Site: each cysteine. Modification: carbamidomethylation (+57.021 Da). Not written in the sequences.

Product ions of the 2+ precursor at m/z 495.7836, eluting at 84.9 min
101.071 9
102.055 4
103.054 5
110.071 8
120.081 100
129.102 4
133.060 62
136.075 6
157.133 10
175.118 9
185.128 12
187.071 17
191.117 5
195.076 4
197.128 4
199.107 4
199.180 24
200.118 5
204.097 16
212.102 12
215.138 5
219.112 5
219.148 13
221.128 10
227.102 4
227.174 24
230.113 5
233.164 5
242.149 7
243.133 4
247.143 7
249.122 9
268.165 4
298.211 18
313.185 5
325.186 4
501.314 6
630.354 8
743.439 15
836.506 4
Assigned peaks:
133.060  y1 +N
204.097  y2 +A
227.174  b2 +IL
298.211  b3 +A
187.071  y2-NH3
199.180  a2
157.133  LA-CO internal
185.128  LA internal
191.117  FA-CO internal
212.102  QT-H2O internal
219.112  FA internal
221.128  TF-CO internal
230.113  QT internal
242.149  LQ internal
249.122  TF internal
313.185  ALQ internal
101.071  Q immonium
120.081  F immonium
Rank 1: ILALQTFAN
Confidence: 95%
Formula: C46H75N11O13; Calculated mass: 989.5546 Da; Cleavages seen: 4 of 8; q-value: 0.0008; Protein match: BMA-SPC-1 (Bma-spc-1, A0A0H5S2L4); Protein's organism: Brugia malayi

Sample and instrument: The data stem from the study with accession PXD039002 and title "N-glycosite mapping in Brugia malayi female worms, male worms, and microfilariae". Species: Brugia malayi. Peptides were produced with trypsin as the protease. Fragmentation: HCD; instrument: Q Exactive.